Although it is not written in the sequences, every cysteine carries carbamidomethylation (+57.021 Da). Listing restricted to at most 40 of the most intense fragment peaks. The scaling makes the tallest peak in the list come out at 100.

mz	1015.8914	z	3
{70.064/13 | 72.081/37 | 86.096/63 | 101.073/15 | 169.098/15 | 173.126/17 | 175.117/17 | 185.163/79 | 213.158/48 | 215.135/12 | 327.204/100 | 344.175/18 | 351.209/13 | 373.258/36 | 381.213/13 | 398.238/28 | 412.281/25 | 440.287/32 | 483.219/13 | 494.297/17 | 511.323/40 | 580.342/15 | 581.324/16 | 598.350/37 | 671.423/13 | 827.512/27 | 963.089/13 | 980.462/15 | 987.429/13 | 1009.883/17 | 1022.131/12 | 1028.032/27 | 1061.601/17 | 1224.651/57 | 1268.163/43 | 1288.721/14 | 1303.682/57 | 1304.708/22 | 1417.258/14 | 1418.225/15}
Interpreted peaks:
175.117  y1 +R
373.258  y3 +VV
671.423  y6 +QAV
827.512  y8 +GV
1061.601  y10 +SF
1304.708  y12 +DQ
1224.651  y23^2
1268.163  y24^2 +S
1303.682  y25^2 +A
1417.258  y27^2 +NL
213.158  b2 +LV
327.204  b3 +N
440.287  b4 +L
511.323  b5 +A
598.350  b6 +S
494.297  b5-NH3
580.342  b6-H2O
581.324  b6-NH3
1028.032  b20-NH3^2
185.163  a2
1009.883  precursor-H2O^3
398.238  internal-VNLA
70.064  Imm-P
72.081  Imm-V
86.096  Imm-L/I
Ranked matches: {"LVNLASPIALGHPVEVMDQSFGVQAVVVR": "good"}
Chemical formula: C137H225N37O39S | Error: +1.4 ppm | Bonds covered: 11 of 28 | Protein: Adenosylhomocysteinase (sam1, I3R100) | Position in protein: 346-374 | Protein's organism: Haloferax mediterranei | Precursor neutral mass: 3044.652 Da | Order not shown by the fragments: L1-V2, P7-M17, D18-Q19, S20-F21, G22-V23, Q24-V26

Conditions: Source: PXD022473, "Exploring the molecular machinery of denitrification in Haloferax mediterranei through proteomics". The biological source of the sample is Haloferax mediterranei ATCC 33500. Recorded for this sample: strain: R-4 (ATCC 33500); material: membrane fraction (detergent micelles); genotype: wild type; treatment: anaerobic with 50 mM nitrate (denitrifying); time: 6 days anaerobic incubation; medium: 20% salt water with 0.5% yeast extract; extract: Triton X-100 solubilised membrane proteins; method: reversed-phase peptide LC, positive ESI QTOF, Auto MS/MS. Proteins were cut into peptides with trypsin. Fragmented using CID.